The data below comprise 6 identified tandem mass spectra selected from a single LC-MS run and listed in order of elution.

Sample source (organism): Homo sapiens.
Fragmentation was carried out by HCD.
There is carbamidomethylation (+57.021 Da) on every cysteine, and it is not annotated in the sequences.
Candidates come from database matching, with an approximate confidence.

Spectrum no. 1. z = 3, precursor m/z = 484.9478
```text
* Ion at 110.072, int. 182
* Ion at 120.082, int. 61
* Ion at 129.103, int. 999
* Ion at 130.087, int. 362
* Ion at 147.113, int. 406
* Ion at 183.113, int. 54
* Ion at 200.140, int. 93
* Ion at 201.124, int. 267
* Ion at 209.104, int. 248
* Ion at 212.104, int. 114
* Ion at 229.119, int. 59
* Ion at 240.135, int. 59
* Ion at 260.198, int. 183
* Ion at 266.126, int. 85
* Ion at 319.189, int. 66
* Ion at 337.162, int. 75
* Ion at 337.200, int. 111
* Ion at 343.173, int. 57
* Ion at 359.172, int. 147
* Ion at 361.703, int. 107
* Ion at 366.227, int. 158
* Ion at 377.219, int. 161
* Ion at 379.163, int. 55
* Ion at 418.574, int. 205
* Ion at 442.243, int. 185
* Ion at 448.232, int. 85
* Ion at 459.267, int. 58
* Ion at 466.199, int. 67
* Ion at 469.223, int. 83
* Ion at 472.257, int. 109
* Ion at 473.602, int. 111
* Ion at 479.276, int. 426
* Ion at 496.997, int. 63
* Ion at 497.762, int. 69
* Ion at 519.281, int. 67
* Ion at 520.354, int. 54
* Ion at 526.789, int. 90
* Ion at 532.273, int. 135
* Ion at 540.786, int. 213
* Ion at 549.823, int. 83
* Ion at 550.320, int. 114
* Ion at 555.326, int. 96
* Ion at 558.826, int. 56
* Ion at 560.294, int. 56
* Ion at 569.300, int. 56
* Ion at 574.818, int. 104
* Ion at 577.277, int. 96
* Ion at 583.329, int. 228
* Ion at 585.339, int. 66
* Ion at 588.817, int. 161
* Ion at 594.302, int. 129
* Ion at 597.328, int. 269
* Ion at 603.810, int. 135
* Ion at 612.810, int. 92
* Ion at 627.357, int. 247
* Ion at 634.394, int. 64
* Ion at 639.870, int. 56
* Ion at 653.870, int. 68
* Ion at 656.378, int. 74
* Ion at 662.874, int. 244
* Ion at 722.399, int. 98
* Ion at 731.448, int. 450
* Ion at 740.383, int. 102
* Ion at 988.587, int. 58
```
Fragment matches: y1 +K at 147.113, y2 +I at 260.198, y4 +FI at 520.354, y5 +N at 634.394, y6 +P at 731.448, y6^2 at 366.227, y8 +EK at 988.587, y9^2 +Q at 558.826, y10^2 +H at 627.357, y10^3 at 418.574, y11^2 +A at 662.874, b2 +KA at 200.140, b3 +H at 337.200, b5 +QE at 594.302, b6 +K at 722.399, b6^2 at 361.703, b9^2 +PNF at 540.786, b10^2 +I at 597.328, b11^2 +I at 653.870, y1-18 at 129.103, y1-17 at 130.087, y9-18^2 at 549.823, b2-17 at 183.113, b3-18 at 319.189, b4-17 at 448.232, b5-17 at 577.277, b9-17^2 at 532.273, b10-17^2 at 588.817, precursor-17^3 at 479.276, internal AH at 209.104, internal PN at 212.104, internal HQ at 266.126, internal AHQ at 337.162, internal PNF at 359.172, internal PNFI at 472.257, internal PNFII at 585.339, imm H at 110.072, imm F at 120.082, y9-18^2 13C at 550.320
Sequences that fit: {"KAHQEKPNFIIK": 0.99}
Mass error: -2.3 ppm | Cleavages seen: 11 of 11 | Organism: Homo sapiens

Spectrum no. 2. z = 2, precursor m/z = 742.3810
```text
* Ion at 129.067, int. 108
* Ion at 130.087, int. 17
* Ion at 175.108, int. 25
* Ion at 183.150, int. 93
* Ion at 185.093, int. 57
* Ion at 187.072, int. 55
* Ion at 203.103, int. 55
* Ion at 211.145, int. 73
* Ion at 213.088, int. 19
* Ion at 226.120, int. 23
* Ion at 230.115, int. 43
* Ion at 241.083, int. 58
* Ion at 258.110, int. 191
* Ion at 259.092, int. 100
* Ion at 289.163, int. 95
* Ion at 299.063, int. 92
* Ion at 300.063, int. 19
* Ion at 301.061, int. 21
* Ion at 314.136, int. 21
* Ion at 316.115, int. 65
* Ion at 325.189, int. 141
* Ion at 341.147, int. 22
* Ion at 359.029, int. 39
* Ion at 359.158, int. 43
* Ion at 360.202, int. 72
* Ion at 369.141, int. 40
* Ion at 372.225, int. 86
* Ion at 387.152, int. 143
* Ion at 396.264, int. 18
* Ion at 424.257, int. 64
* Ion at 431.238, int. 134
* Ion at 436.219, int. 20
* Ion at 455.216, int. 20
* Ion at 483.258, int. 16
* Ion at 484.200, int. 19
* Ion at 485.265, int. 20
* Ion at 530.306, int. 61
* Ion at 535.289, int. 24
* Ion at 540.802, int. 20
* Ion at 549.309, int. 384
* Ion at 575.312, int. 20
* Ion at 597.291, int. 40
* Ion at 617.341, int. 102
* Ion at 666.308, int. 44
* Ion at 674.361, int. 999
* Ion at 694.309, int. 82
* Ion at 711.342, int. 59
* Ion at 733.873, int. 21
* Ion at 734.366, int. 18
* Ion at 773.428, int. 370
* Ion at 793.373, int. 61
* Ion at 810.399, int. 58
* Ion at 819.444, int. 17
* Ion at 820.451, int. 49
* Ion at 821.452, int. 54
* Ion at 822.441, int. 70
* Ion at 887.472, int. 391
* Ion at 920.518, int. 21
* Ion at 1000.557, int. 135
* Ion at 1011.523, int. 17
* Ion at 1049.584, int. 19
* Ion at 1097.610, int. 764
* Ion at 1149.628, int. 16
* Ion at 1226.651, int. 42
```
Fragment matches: y3 +GGR at 289.163, y4 +A at 360.202, y5 +A at 431.238, y6 +V at 530.306, y7 +S at 617.341, y8 +G at 674.361, y9 +V at 773.428, y10 +N at 887.472, y11 +L at 1000.557, y12 +P at 1097.610, y12^2 at 549.309, y13 +E at 1226.651, b2 +AG at 129.067, b3 +E at 258.110, b4 +E at 387.152, b6 +PL at 597.291, b8 +NV at 810.399, b4-18 at 369.141, b7-17 at 694.309, b8-17 at 793.373, a3 at 230.115, a4 at 359.158, precursor-17^2 at 733.873, internal PL-28 at 183.150, internal GE at 187.072, internal PL at 211.145, internal EE-18 at 241.083, internal EE at 259.092, internal GEE at 316.115, internal PLN at 325.189, internal PLNV at 424.257
Sequences that fit: {"AGEEPLNVGSVAAGGR": 0.99}
Mass error: +3.2 ppm | Cleavages seen: 12 of 15 | Organism: Homo sapiens

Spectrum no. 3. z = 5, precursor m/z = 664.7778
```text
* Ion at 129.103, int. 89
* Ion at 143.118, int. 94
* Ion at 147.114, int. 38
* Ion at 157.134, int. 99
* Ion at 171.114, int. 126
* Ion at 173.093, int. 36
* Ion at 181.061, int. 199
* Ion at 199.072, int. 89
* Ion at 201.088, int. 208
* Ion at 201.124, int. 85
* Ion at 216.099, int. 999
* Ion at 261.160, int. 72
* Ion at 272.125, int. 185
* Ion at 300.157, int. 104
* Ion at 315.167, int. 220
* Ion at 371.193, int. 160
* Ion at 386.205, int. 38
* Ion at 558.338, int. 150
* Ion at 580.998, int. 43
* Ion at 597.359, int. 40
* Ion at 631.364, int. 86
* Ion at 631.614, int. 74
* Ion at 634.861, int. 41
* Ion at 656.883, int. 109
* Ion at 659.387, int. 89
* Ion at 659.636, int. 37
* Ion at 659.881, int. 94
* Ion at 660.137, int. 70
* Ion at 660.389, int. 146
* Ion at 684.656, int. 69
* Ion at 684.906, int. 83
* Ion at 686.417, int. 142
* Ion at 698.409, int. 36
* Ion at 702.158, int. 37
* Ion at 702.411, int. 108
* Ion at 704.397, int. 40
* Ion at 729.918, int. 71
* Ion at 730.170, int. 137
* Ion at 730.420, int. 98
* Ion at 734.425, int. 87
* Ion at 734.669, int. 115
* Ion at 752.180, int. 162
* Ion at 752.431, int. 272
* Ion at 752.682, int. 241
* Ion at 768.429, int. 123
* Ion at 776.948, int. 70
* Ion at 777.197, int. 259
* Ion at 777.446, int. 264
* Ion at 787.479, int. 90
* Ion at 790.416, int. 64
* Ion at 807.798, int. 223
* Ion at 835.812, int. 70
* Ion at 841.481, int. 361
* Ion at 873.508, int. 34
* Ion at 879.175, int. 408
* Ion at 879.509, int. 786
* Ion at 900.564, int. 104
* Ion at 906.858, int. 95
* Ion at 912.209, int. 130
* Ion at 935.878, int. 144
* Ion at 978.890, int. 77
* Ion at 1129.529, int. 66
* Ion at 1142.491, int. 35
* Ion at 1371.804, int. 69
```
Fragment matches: y5 at 558.338, y6 +T at 659.387, y7 +K at 787.479, y8 +I at 900.564, y12 at 1371.804, y12^2 at 686.417, y18^3 at 698.409, y21^3 +SQL at 807.798, y22^3 +T at 841.481, y23^3 +L at 879.175, y24^3 +V at 912.209, y25^3 +A at 935.878, y26^3 +E at 978.890, b2 +SQ at 216.099, b3 +V at 315.167, b4 +A at 386.205, b2-17 at 199.072, internal AEA at 272.125, internal VAE at 300.157, internal VAEA at 371.193, y23^3 13C at 879.509
Sequences that fit: {"SQVAEAVLTSQLKAHQEKPNFIIKTPKGTR": 0.90}
Mass error: +3.4 ppm | Cleavages seen: 14 of 29 | Organism: Homo sapiens

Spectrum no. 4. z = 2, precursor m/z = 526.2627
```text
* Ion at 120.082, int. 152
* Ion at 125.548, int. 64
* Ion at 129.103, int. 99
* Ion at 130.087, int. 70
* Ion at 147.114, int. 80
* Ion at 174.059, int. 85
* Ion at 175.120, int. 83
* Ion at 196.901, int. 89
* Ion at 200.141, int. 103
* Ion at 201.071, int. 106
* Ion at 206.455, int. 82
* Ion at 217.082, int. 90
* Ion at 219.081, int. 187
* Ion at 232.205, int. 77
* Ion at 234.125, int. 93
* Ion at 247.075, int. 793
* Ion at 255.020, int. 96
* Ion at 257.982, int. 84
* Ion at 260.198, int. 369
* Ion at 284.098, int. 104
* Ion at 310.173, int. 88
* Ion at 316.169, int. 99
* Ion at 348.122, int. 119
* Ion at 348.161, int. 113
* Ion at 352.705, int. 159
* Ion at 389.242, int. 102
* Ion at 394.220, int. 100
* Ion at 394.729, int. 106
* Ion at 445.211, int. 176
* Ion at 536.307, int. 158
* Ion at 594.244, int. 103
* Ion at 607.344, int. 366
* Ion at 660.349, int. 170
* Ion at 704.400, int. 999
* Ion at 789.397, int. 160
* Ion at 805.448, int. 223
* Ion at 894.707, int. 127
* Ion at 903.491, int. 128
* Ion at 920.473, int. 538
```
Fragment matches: y1 +K at 147.114, y2 +L at 260.198, y3 +E at 389.242, y4 +F at 536.307, y5 +A at 607.344, y6 +P at 704.400, y6^2 at 352.705, y7 +T at 805.448, y8 +D at 920.473, b2 +MD at 247.075, b3 +T at 348.122, y1-18 at 129.103, y1-17 at 130.087, y7-18^2 at 394.220, a2 at 219.081, internal DT at 217.082, internal PAF at 316.169, internal PAFE at 445.211, imm F at 120.082
Sequences that fit: {"MDTPAFELK": 0.99}
Mass error: +5.0 ppm | Cleavages seen: 8 of 8 | Organism: Homo sapiens

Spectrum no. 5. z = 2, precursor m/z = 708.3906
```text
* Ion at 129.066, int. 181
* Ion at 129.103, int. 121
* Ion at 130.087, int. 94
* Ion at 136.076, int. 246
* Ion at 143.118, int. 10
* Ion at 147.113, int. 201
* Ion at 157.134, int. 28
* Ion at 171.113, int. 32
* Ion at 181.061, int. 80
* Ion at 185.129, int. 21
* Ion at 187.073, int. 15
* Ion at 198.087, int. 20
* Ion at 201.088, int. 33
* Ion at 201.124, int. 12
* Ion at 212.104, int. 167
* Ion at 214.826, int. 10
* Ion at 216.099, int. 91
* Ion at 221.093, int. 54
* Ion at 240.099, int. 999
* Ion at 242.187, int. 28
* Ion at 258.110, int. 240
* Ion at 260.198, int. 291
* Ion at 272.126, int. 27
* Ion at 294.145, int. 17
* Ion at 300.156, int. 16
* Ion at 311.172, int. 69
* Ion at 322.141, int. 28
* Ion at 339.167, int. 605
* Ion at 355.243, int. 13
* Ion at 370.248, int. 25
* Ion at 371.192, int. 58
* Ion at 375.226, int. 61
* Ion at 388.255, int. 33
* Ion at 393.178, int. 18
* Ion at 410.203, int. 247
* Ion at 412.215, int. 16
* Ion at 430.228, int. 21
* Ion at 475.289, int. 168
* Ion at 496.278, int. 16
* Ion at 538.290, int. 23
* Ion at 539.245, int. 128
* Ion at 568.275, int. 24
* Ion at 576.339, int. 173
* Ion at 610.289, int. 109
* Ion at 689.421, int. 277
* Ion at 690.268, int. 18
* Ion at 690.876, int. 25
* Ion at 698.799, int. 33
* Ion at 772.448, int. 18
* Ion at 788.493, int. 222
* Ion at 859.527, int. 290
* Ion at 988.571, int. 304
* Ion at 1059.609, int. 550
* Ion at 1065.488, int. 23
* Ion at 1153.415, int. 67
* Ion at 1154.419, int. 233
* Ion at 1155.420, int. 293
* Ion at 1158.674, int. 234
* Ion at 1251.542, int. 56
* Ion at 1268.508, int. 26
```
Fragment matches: y1 +K at 147.113, y2 +L at 260.198, y3 +Q at 388.255, y4 +S at 475.289, y5 +T at 576.339, y6 +L at 689.421, y7 +V at 788.493, y8 +A at 859.527, y9 +E at 988.571, y10 +A at 1059.609, y11 +V at 1158.674, b2 +[Acetyl]-SQ at 258.110, y1-18 at 129.103, y1-17 at 130.087, y2-18 at 242.187, y3-18 at 370.248, b2-18 at 240.099, b3-18 at 339.167, b4-18 at 410.203, b5-18 at 539.245, b6-18 at 610.289, internal VA-28 at 143.118, internal VA at 171.113, internal SQ-18 at 198.087, internal AE at 201.088, internal SQ at 216.099, internal AEA at 272.126, internal VAE at 300.156, internal VAEA at 371.192, internal LTSQ at 430.228
Sequences that fit: {"[Acetyl]-SQVAEAVLTSQLK": 0.99}
Mass error: -0.1 ppm | Cleavages seen: 11 of 12 | Organism: Homo sapiens

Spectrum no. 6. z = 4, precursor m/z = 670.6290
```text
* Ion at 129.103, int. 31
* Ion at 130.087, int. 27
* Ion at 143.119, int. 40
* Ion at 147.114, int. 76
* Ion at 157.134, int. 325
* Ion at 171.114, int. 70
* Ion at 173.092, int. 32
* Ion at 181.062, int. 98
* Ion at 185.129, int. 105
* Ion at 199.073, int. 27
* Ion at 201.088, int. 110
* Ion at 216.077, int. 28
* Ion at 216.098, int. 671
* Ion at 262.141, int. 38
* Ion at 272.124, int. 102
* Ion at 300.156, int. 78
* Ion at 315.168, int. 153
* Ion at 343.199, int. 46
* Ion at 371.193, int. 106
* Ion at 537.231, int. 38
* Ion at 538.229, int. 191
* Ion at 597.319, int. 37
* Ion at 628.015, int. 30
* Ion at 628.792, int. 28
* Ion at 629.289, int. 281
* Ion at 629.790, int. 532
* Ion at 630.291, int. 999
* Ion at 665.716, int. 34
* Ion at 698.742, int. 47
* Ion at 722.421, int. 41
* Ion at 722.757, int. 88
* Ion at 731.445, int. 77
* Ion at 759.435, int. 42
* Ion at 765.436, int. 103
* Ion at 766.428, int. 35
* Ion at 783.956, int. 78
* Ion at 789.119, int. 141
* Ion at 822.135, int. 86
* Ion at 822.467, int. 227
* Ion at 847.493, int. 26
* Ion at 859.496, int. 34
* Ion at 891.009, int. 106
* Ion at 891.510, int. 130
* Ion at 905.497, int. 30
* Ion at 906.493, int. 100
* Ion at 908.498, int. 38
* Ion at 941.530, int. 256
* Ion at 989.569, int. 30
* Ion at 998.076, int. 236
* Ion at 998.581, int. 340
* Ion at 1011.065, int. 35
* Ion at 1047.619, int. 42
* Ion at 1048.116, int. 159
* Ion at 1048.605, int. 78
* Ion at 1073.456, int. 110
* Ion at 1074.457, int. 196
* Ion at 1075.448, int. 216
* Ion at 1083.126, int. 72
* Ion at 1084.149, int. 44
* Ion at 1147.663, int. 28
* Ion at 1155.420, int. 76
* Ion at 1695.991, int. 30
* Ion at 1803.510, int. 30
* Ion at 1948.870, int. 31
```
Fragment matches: y1 +K at 147.114, y6 at 731.445, y14^2 at 847.493, y15^2 +S at 891.009, y16^2 +T at 941.530, y16^3 at 628.015, y17^2 +L at 998.076, y17^3 at 665.716, y18^2 +V at 1047.619, y18^3 at 698.742, y19^2 +A at 1083.126, y19^3 at 722.421, y20^2 +E at 1147.663, y20^3 at 765.436, y21^3 +A at 789.119, y22^3 +V at 822.135, b2 +SQ at 216.098, b3 +V at 315.168, y1-18 at 129.103, y1-17 at 130.087, y17-17^2 at 989.569, b2-17 at 199.073, internal AEA at 272.124, internal VAE at 300.156, internal VAEA at 371.193, y19^3 13C at 722.757, y22^3 13C at 822.467, y15^2 13C at 891.510, y17^2 13C at 998.581
Sequences that fit: {"SQVAEAVLTSQLKAHQEKPNFIIK": 0.90}
Mass error: +4.2 ppm | Cleavages seen: 11 of 23 | Organism: Homo sapiens